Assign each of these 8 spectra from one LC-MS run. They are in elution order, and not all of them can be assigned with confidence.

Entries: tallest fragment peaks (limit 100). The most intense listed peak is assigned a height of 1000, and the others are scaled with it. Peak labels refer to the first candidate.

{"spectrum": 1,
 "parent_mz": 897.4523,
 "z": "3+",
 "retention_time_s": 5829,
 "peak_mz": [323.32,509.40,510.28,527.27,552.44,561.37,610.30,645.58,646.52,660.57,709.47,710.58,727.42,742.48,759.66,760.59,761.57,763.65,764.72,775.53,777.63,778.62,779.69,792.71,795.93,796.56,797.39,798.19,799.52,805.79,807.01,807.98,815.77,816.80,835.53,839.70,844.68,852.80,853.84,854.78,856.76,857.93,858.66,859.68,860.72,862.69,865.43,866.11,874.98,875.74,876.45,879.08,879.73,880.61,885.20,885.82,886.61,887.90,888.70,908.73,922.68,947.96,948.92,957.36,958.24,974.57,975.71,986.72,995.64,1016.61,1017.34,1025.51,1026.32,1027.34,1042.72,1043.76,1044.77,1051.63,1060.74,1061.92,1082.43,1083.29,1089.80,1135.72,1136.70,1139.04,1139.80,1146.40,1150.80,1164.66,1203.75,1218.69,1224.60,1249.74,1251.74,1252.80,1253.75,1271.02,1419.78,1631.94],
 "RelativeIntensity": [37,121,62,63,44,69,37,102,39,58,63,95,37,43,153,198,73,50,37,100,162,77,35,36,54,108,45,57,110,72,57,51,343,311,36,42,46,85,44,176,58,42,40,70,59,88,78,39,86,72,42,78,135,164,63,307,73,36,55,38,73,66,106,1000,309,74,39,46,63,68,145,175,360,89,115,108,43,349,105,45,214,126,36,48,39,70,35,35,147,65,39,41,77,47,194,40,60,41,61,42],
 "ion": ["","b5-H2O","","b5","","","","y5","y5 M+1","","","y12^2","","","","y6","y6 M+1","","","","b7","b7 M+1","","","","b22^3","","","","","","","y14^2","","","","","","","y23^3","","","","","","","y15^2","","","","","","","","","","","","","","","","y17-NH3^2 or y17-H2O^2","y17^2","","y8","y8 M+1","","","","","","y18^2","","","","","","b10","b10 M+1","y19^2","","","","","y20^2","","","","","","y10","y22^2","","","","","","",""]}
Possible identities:
1. EIGNLLHPSVPISN(+0.98)DEDVDNKVER (moderate, 75%)
2. EIGNLLHPSVPISNDEDVDN(+0.98)KVER (very low, 5%)
3. something else (very low, 20%)
The fragments leave the site open.
Precursor neutral mass: 2689.335 Da

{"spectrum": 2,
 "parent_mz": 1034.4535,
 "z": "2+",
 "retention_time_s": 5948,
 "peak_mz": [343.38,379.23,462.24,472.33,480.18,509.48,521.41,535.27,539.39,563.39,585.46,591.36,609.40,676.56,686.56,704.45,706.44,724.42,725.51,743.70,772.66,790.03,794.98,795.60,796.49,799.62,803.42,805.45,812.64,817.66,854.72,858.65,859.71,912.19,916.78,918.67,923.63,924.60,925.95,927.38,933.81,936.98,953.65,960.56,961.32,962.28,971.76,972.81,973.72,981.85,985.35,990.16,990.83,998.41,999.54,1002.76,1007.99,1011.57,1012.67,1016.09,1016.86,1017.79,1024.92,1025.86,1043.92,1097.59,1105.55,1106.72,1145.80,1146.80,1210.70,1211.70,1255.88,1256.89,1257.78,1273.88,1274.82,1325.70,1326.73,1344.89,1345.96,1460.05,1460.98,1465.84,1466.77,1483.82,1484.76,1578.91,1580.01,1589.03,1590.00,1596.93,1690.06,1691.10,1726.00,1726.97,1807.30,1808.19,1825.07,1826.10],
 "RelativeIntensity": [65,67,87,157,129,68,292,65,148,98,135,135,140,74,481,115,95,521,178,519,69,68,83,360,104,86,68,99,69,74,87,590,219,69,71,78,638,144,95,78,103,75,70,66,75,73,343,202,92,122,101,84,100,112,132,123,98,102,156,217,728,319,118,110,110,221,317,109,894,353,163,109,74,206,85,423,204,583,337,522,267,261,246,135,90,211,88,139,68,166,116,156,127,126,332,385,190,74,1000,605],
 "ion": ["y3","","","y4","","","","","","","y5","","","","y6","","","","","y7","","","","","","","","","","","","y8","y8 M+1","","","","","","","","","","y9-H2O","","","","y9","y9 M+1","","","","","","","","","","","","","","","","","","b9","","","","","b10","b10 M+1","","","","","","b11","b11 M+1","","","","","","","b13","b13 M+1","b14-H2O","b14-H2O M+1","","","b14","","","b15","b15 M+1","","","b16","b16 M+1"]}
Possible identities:
1. C(+57.02)SYTED(-18.01)AQC(+57.02)IDGTIEVPK (very low, 30%)
2. C(+57.02)SYT(-18.01)EDAQC(+57.02)IDGTIEVPK (very low, 25%)
3. C(+57.02)S(-18.01)YTEDAQC(+57.02)IDGTIEVPK (very low, 25%)
4. C(+57.02)SYTE(-18.01)DAQC(+57.02)IDGTIEVPK (very low, 10%)
The fragments leave the site open.
Protein's organism: Homo sapiens
Precursor neutral mass: 2066.892 Da

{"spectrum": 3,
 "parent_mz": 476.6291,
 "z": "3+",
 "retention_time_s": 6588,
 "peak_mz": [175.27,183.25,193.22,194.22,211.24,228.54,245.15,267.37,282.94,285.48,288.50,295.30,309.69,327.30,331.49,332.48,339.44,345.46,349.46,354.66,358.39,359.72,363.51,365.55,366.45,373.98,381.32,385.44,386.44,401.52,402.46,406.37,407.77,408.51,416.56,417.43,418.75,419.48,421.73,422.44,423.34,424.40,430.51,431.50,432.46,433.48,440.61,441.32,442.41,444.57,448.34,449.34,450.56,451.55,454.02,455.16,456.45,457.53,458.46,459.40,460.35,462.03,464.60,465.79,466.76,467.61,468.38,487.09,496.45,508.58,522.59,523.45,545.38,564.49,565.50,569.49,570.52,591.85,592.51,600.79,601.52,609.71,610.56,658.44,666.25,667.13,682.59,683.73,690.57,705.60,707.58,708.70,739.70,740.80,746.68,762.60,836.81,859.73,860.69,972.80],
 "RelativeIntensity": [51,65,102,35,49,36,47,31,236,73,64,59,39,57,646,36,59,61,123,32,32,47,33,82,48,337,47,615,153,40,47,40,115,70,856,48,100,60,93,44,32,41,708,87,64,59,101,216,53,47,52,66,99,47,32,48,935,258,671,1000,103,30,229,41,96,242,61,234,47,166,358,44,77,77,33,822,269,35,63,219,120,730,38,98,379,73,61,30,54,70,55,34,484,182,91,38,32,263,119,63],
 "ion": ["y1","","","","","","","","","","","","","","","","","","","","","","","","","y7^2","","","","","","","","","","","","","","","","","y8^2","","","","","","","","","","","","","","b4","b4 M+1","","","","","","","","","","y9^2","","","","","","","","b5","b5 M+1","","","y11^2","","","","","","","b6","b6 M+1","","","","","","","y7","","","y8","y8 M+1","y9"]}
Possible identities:
1. KVLN(+0.98)LLKGAFPAR (very low, 35%)
2. something else (moderate, 65%)
Precursor neutral mass: 1426.865 Da

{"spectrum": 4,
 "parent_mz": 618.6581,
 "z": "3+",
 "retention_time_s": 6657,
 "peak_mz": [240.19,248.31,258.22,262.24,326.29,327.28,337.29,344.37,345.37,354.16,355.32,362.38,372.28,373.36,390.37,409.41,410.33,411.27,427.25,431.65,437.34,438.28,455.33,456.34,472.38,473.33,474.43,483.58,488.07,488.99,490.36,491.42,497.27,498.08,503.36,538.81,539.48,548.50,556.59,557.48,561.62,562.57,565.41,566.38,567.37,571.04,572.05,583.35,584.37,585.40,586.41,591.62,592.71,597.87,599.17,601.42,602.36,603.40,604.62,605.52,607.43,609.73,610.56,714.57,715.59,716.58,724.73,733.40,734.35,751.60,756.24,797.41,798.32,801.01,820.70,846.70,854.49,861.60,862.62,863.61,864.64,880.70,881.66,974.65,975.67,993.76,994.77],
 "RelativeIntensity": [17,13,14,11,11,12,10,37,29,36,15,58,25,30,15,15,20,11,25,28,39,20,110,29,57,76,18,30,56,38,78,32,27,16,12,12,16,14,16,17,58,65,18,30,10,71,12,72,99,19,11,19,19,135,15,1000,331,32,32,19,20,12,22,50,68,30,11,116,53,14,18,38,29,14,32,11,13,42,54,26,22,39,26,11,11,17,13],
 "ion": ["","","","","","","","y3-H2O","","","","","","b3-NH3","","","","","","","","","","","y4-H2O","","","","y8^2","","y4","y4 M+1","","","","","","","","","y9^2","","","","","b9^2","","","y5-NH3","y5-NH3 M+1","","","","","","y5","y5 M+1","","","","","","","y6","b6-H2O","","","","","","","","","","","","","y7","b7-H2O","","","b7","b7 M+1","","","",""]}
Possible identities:
1. FNKPFVFLM(+15.99)IE(-18.01)QNTK (low, 60%)
2. FNKPFVFLM(+15.99)IEQNT(-18.01)K (very low, 30%)
The fragments leave the site open.
Protein's organism: Homo sapiens
Precursor neutral mass: 1852.952 Da

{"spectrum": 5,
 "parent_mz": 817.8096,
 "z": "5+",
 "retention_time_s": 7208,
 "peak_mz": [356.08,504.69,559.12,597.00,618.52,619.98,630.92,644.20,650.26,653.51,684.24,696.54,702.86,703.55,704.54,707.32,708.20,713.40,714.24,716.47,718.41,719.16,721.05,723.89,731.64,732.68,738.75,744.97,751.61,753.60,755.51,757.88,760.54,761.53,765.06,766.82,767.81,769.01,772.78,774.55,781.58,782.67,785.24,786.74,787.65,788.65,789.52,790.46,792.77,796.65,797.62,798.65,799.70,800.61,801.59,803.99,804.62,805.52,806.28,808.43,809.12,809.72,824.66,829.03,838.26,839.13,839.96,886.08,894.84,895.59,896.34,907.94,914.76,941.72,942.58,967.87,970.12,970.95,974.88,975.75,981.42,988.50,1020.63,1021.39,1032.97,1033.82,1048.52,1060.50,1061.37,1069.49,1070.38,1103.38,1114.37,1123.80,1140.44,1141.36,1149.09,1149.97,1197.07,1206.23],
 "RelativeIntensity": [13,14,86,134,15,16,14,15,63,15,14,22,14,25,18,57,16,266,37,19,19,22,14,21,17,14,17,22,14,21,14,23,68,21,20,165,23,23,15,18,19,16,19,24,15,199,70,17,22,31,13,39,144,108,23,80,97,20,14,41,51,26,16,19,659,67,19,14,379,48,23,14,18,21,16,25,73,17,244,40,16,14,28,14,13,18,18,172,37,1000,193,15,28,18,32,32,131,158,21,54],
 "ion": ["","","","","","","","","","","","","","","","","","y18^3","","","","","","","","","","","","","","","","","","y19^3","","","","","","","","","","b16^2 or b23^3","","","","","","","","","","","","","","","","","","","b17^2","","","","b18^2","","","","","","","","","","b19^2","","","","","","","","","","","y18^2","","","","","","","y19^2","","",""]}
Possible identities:
1. KAPDAGGC(+57.02)LHADPDLGVLC(+57.02)PTGC(+57.02)QLQEALLQQERPIR isolated at M+1 (low, 50%)
2. something else (low, 50%)
Precursor neutral mass: 4084.012 Da (M+1 peak)

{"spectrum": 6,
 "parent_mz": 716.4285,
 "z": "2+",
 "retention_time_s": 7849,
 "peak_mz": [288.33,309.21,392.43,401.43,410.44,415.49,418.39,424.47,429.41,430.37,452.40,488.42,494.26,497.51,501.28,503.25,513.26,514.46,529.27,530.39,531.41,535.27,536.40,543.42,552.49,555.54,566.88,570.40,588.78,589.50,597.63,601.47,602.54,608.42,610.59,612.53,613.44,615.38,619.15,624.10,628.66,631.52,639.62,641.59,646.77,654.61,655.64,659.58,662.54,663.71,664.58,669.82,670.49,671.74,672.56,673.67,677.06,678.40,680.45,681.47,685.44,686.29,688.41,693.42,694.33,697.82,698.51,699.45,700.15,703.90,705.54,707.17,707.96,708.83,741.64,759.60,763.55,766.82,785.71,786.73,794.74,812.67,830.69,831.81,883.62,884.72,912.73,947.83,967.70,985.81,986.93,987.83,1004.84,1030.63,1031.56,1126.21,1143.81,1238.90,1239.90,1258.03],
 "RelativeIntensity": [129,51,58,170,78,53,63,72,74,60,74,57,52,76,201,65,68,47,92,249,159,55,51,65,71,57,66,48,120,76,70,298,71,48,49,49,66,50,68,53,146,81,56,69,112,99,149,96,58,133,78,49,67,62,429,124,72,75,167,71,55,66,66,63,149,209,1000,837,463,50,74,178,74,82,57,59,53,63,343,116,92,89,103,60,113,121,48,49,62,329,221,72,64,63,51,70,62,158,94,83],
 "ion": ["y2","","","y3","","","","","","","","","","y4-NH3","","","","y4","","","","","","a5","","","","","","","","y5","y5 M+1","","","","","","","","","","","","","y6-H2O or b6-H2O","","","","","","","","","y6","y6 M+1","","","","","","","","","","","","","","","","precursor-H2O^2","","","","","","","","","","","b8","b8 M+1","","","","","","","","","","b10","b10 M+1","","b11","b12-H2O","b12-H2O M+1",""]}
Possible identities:
1. NTKARTSASIILR isolated at M+1 (very high, 99%)
Protein's organism: Homo sapiens
Precursor neutral mass: 1430.842 Da (M+1 peak)

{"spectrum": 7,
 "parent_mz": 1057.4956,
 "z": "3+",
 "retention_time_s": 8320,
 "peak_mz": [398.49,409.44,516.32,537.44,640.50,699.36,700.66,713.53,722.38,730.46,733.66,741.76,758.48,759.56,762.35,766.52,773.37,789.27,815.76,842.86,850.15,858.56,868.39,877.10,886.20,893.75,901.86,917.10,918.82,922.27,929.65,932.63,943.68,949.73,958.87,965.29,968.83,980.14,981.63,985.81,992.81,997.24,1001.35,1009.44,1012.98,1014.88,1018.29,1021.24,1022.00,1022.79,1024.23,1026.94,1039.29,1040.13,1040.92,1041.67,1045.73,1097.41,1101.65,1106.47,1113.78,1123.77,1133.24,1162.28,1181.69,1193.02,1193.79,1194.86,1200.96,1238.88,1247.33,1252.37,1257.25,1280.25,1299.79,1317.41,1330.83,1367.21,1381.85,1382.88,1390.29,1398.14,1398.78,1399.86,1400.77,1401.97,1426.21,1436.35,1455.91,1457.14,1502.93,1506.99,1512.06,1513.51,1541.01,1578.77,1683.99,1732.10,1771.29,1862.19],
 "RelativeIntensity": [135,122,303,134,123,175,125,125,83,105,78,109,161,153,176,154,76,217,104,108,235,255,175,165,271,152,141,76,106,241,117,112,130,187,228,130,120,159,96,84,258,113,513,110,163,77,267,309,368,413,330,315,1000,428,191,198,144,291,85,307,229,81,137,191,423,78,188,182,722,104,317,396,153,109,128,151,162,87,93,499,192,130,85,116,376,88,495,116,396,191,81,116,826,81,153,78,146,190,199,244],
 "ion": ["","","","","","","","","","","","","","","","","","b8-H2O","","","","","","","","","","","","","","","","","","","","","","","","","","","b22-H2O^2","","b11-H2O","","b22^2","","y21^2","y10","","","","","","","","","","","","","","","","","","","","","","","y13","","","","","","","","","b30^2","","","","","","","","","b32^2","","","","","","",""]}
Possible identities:
1. ETTGSESDGGDSSSTKSEGAN(+0.98)GTVATAAIQPKK isolated at M+1 (low, 40%)
2. ETTGSESDGGDSSSTKSEGANGTVATAAIQPKK isolated at M+2 (very low, 15%)
3. ETTGSESDGGDSSSTKSEGANGTVATAAIQ(+0.98)PKK isolated at M+1 (very low, 5%)
4. something else (low, 40%)
Either deamidation, or the instrument picked a heavier isotope.
Precursor neutral mass: 3169.465 Da (M+1 peak)

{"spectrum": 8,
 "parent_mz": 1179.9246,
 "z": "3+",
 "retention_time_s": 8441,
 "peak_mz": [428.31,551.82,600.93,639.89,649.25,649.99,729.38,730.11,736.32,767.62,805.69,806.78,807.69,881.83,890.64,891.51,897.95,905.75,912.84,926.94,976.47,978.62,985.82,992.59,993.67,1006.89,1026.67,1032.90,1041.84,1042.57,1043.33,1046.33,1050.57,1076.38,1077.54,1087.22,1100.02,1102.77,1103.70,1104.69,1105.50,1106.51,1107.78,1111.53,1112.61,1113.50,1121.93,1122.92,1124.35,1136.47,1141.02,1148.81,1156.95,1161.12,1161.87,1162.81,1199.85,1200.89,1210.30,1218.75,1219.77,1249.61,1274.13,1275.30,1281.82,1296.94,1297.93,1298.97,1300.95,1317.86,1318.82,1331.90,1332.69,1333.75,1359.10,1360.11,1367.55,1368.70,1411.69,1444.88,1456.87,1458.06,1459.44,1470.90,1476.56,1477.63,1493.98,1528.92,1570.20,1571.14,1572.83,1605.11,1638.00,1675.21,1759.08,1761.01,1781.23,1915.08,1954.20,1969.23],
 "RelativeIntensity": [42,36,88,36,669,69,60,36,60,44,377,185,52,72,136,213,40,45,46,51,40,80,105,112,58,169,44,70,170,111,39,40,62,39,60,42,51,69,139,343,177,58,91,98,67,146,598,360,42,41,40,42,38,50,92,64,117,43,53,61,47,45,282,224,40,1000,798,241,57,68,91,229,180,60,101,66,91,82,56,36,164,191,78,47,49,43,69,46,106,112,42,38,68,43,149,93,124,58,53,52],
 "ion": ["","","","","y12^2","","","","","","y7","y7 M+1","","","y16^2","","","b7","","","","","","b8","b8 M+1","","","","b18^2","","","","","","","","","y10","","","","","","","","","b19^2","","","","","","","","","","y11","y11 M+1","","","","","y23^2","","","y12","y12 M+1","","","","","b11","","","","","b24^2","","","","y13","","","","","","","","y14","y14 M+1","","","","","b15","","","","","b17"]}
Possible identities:
1. C(+57.02)TEE(+14.02)GKWSPELPVC(+57.02)APIIC(+57.02)PPPSIPTFATLR (very low, 10%)
2. C(+57.02)TE(+14.02)EGKWSPELPVC(+57.02)APIIC(+57.02)PPPSIPTFATLR (very low, 10%)
3. C(+57.02)TEEGKWSPE(+14.02)LPVC(+57.02)APIIC(+57.02)PPPSIPTFATLR (very low, 10%)
4. something else (moderate, 70%)
The fragments leave the site open.
Precursor neutral mass: 3536.752 Da

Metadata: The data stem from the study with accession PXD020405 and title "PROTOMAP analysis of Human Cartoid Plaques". This one is from Homo sapiens. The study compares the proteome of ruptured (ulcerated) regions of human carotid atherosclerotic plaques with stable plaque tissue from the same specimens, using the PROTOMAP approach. Sample details: material: carotid atherosclerotic plaque tissue; clinical group: carotid atherosclerosis; method: SDS-PAGE in-gel tryptic digest, label-free LC-MS/MS; fraction: gel band 10. Proteins were proteolysed with trypsin. Fragmentation = CID. Low-resolution MS/MS; allow 0.5 m/z on fragment masses.